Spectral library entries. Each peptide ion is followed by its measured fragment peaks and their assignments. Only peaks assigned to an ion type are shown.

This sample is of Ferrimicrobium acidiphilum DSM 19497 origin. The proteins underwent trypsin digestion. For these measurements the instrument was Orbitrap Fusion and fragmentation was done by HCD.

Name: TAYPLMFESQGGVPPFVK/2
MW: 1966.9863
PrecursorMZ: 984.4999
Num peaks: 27
173.092 5 b2
183.149 7 internal PL-CO
211.144 12 internal PL
342.183 14 internal PLM
441.250 8 internal VPPF
489.251 3 internal PLMF
490.300 8 y4
546.295 4 b5
587.356 100 y5
618.298 7 internal PLMFE
659.316 3 b6-H2O
677.335 4 b6
686.421 3 y6
743.432 4 y7
800.468 14 y8
816.930 11 y15++
817.432 12 y15++ 13C
898.468 5 y16++
898.964 6 y16++ 13C
911.503 3 y9-NH3
928.527 6 y9
1015.553 15 y10
1144.595 15 y11
1291.668 25 y12
1422.706 20 y13
1535.789 6 y14
1632.837 12 y15
Chance of being right: 99%

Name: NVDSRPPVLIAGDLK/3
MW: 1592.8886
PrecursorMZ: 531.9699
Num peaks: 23
147.113 3 y1
186.124 38 a2
214.119 11 b2
229.118 1 internal DL
260.197 14 y2
308.688 2 y6++
329.145 1 b3
359.169 2 internal DSR
432.246 2 y4
503.283 13 y5
511.819 2 y10++
616.366 11 y6
633.384 23 y12++
681.890 3 y13-H2O++
682.384 3 y13-NH3++
690.897 100 y13++
729.451 9 y7
740.431 6 y14++
740.935 7 y14++ 13C
848.434 3 b8-NH3
865.457 7 b8
978.539 4 b9
1022.625 5 y10
Chance of being right: 99%

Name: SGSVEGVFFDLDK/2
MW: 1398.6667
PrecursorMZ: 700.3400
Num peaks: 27
129.102 5 y1-H2O
145.061 7 b2
147.113 7 y1
159.113 14 internal SV-CO
187.109 5 internal SV
214.083 21 b3-H2O
229.119 8 internal VE
232.093 27 b3
262.140 11 y2
268.129 4 internal VEG-H2O
286.139 8 internal VEG
303.165 8 a4
313.151 22 b4-H2O
331.162 5 b4
375.225 10 y3
410.171 12 internal FFD
442.192 6 b5-H2O
460.205 5 b5
490.254 19 y4
499.213 5 b6-H2O
637.324 19 y5
784.391 64 y6
883.461 14 y7
940.480 100 y8
1051.515 22 y9-H2O
1069.523 92 y9
1168.592 16 y10
Chance of being right: 99%

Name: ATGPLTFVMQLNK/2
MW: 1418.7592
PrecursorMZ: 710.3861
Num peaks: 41
129.102 6 y1-H2O
130.086 3 y1-NH3
145.097 7 a2
147.112 9 y1
155.081 14 b2-H2O
173.092 6 b2
183.149 5 internal PL-CO
211.144 4 internal PL
212.103 7 b3-H2O
261.156 14 y2
268.166 9 internal GPL
312.193 3 internal PLT
369.213 10 internal TGPL
374.240 12 y3
412.255 7 a5
422.240 6 b5-H2O
440.251 7 b5
485.274 3 y4-NH3
502.299 15 y4
523.288 9 b6-H2O
541.299 7 b6
586.830 11 y10-H2O++
595.835 38 y10++
615.342 18 y11-H2O++
624.346 29 y11++
633.340 33 y5
665.861 3 y12-H2O++
670.358 7 b7-H2O
701.382 20 precursor-H2O++
732.408 40 y6
769.424 5 b8-H2O
787.437 3 b8
879.477 90 y7
962.517 3 y8-H2O
963.498 3 y8-NH3
980.524 100 y8
1046.537 3 b10
1093.609 21 y9
1159.619 4 b11
1190.661 14 y10
1247.681 32 y11
Chance of being right: 99%

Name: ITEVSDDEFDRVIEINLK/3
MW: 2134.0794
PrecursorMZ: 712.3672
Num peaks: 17
187.144 17 a2
197.128 7 b2-H2O
215.139 14 b2
231.098 7 internal TE
326.171 10 b3-H2O
344.183 6 b3
374.241 5 y3
616.366 5 y5
688.383 9 y11++
745.896 11 y12++
803.412 18 y13++
846.930 88 y14++
896.463 62 y15++
951.974 15 y16-H2O++
960.982 100 y16++
1002.501 6 y17-H2O++
1011.509 71 y17++
Chance of being right: 99%